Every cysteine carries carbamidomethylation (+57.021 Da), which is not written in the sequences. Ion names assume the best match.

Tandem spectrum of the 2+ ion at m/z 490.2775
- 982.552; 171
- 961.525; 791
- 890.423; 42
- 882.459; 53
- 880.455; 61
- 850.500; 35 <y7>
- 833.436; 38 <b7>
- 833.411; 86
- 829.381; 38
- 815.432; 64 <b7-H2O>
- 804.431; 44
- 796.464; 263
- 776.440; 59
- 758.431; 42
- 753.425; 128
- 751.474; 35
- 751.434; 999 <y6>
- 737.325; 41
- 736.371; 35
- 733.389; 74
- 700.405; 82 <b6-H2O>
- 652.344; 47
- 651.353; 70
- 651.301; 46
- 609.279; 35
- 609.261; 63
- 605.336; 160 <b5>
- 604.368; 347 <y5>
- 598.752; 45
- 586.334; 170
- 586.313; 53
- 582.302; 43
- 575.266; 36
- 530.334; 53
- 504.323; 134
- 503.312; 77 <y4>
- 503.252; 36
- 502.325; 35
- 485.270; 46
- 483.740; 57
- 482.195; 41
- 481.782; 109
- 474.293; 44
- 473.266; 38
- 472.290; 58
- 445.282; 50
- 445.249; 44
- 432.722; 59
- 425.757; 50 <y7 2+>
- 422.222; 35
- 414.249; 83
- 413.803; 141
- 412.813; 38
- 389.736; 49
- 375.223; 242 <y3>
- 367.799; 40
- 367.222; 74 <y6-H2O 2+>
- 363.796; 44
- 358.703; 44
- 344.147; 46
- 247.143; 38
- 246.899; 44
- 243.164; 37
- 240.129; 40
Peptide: EVFTKLDK, very high
Mods: none
Elemental formula: C45H74N10O14
Mass error: +1.9 ppm
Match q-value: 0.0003
Measured neutral mass: 978.540 Da
Order not shown by the fragments: L6-D7

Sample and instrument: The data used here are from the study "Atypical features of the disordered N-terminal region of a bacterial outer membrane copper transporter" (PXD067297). The sample was sourced from Caulobacter vibrioides NA1000. Experimental condition: strain: NA1000; medium: PYE. Enzyme: trypsin. The measurements were made on timsTOF Pro.